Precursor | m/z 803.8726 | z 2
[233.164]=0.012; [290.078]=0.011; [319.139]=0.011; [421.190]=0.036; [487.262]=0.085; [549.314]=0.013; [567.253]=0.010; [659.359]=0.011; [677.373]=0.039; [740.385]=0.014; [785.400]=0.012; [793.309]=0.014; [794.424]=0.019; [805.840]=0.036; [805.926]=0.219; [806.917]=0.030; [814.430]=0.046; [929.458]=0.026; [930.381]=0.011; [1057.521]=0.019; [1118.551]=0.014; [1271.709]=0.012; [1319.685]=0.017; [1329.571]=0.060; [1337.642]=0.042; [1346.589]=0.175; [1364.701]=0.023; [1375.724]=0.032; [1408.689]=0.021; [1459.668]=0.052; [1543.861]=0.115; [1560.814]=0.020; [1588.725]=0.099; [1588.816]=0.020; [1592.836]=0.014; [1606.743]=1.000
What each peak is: {"y4": 549.31, "y5 +Q": 677.37, "y6 +H": 814.43, "y7 +D": 929.46, "y8 +Q": 1057.52, "y10 +C[Carbamidomethyl]E": 1346.59, "y11 +I": 1459.67, "b3 +FIC[Carbamidomethyl]": 421.19, "b7": 930.38, "y10-NH3": 1329.57, "a2": 233.16, "p": 1606.74}
First choice: FIC[Carbamidomethyl]EQDHQNFLR
Confidence: firm
Close rivals: none close
Precursor mass error: -3.2 ppm; Protein's organism: Homo sapiens; Observed mass: 1605.731 Da; Order not shown by the fragments: N9-R12

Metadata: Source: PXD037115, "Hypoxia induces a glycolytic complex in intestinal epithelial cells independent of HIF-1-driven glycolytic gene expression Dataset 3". This sample is of Homo sapiens origin. Sample conditions: strain: Caco-2; material: cells. Proteins were digested with trypsin. Data acquired on Q Exactive. Charge deconvolution was applied to those fragments whose charge was readable.